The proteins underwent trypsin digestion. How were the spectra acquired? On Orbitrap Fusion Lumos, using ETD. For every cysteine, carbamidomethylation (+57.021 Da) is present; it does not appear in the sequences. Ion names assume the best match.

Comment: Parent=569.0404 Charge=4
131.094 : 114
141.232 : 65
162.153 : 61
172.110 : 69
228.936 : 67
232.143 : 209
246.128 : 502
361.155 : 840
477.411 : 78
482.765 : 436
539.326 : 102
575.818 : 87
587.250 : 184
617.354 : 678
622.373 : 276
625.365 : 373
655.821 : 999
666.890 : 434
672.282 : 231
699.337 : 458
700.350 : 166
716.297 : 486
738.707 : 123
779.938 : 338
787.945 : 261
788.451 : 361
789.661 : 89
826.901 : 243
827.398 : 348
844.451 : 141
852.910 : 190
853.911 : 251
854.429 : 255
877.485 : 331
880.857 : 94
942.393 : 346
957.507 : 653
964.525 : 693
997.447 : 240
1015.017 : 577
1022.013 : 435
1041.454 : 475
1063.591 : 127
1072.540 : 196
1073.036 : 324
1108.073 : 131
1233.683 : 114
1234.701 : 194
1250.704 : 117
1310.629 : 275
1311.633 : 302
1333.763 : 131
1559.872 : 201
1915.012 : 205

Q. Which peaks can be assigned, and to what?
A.
131.094  z1
232.143  z2
622.373  z6
877.485  z9
964.525  z10
482.765  z10^2
1063.591  z11
1233.683  z13
617.354  z13^2
666.890  z14^2
779.938  z16^2
844.451  z17^2
957.507  z19^2
1015.017  z20^2
246.128  c2
361.155  c3
587.250  c5
716.297  c6
942.393  c8
1041.454  c9
1310.629  c12
1234.701  z13+1
1559.872  z16+1
1915.012  z19+1
1311.633  c12+i

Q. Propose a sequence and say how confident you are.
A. MPDEPEEPVVAVSSPAVPPPTK
ID confidence: near certain

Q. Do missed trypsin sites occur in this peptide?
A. No, none.